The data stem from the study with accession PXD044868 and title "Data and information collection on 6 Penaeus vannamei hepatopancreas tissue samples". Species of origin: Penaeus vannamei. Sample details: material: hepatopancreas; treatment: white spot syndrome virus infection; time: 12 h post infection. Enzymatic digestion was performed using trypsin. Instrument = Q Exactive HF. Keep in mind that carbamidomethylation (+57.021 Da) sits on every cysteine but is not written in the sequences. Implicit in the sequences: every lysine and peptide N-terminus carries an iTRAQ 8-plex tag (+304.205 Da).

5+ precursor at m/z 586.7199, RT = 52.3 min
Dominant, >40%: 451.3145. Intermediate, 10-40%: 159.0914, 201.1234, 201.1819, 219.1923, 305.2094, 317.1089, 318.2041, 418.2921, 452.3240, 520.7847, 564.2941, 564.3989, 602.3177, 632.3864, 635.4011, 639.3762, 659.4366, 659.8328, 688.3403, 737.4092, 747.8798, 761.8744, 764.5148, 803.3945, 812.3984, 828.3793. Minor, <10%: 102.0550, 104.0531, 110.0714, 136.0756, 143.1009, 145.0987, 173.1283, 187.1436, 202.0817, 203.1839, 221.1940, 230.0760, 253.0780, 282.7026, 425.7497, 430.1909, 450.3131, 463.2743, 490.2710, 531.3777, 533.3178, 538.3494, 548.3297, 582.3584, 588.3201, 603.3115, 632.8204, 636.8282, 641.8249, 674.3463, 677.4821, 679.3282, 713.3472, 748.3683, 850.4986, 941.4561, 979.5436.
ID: IIQHEDYN[+0.9840]GFTISNDISLLK [0.50] / IIQHEDYN[+0.9840]GFTLSNDISLLK [0.50]
The sequence fits with Ile and with Leu.
Measured neutral mass: 2928.563 Da
Annotation (top candidate):
y1	451.3145
y2	564.3989
y2++	282.7026
y3	677.4821
y4	764.5148
b1	418.2921
b2	531.3777
b3	659.4366
b5++	463.2743
b6++	520.7847
b7++	602.3177
b8++	659.8328
b9++	688.3403
b10++	761.8744
b11++	812.3984
b9-H2O++	679.3282
b11-H2O++	803.3945
internal-IS-CO	173.1283
internal-IS	201.1234
internal-SN	202.0817
internal-ND	230.0760
internal-SND	317.1089
internal-ISND	430.1909
imm(E)	102.0550
imm(H)	110.0714
imm(Y)	136.0756
intact tag	305.2094